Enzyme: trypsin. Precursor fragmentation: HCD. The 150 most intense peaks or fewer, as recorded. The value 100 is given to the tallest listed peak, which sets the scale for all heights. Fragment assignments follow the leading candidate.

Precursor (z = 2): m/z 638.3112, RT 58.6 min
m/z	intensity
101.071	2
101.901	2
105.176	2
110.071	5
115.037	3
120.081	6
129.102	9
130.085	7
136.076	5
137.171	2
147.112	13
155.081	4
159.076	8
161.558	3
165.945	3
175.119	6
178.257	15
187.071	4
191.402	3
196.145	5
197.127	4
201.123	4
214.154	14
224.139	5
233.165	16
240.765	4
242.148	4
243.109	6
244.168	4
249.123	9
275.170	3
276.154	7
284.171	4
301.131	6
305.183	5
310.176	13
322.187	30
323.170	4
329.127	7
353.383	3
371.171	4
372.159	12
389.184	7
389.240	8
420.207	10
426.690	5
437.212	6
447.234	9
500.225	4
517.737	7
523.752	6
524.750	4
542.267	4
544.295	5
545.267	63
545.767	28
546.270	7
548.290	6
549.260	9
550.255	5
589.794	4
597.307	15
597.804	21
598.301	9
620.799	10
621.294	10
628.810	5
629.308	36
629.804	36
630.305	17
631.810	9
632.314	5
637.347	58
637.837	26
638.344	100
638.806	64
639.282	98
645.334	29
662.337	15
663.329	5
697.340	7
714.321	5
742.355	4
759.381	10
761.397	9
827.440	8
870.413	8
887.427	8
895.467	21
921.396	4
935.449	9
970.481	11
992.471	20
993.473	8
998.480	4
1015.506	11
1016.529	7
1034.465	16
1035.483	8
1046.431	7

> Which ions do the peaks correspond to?
147.112,y1 +K
310.176,y2 +Y
447.234,y3 +H
548.290,y4 +T
645.334,y5 +P
323.170,y5^2
759.381,y6 +N
887.427,y7 +Q
1034.465,y8 +M(ox)
517.737,y8^2
242.148,b2 +QI
389.184,b3 +M(ox)
129.102,y1-H2O
130.085,y1-NH3
742.355,y6-NH3
870.413,y7-NH3
224.139,b2-H2O
371.171,b3-H2O
372.159,b3-NH3
500.225,b4-NH3
101.071,a1
214.154,a2
629.308,p-H2O^2
110.071,imm H
136.076,imm Y
629.804,p-H2O^2+i
630.305,p-H2O^2+2i

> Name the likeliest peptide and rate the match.
QIM(ox)QNPTHYK
Match probability: 99%

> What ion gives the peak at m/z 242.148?
m/z 242.148 is assigned as b2, that is, the first 2 residues (QI), charge 1+.

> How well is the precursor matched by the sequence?
We calculate m/z 638.3112, so the error is +0.1 ppm.